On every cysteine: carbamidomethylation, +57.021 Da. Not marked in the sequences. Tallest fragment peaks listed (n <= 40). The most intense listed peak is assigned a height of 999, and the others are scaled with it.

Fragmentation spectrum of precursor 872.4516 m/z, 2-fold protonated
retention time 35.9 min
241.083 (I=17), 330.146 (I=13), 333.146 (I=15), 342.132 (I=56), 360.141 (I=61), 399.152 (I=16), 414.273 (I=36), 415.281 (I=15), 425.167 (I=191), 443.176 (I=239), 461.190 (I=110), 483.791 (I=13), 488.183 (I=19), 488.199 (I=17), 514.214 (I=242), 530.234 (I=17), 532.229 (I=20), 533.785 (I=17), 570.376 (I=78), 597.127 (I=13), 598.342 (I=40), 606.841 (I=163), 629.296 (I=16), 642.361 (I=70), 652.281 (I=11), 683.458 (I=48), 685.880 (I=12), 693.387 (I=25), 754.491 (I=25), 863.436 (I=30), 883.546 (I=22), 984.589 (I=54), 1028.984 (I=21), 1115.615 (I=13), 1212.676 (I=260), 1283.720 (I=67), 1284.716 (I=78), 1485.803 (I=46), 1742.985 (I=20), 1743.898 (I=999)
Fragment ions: 241.083 is b2-H2O+ | 342.132 is b3-H2O+ | 360.141 is b3+ | 414.273 is y4+ | 443.176 is b4-H2O+ | 461.190 is b4+ | 483.791 is y9-H2O++ | 514.214 is b5-H2O+ | 532.229 is b5+ | 570.376 is y5+ | 606.841 is y11++ | 642.361 is y12++ | 683.458 is y6+ | 754.491 is y7+ | 863.436 is prec-H2O++ | 883.546 is y8+ | 984.589 is y9+ | 1115.615 is y10+ | 1212.676 is y11+ | 1283.720 is y12+ | 1284.716 is y12+ isotope | 1485.803 is y14+ | 1743.898 is prec+
Potential peptides:
  [+42.0106]-TDTTAPMTEALRPVAK: confident
Modified residues: acetylation on the N-terminus
Theoretical neutral mass: 1742.8873 Da
Precursor error: +0.8 ppm
Matched intensity: 85%
Bonds covered: 11 of 15
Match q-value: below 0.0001
Protein: Conserved hypothetical membrane protein (CCNA_00751, A0A0H3C6I9)

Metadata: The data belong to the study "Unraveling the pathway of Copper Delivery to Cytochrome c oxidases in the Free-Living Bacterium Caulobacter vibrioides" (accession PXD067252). Source species: Caulobacter vibrioides NA1000. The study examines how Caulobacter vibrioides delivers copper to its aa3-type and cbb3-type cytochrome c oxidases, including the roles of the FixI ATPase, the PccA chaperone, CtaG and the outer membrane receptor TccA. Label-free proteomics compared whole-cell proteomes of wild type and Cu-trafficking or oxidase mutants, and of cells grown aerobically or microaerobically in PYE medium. Proteolysis: trypsin. The instrument was timsTOF Pro.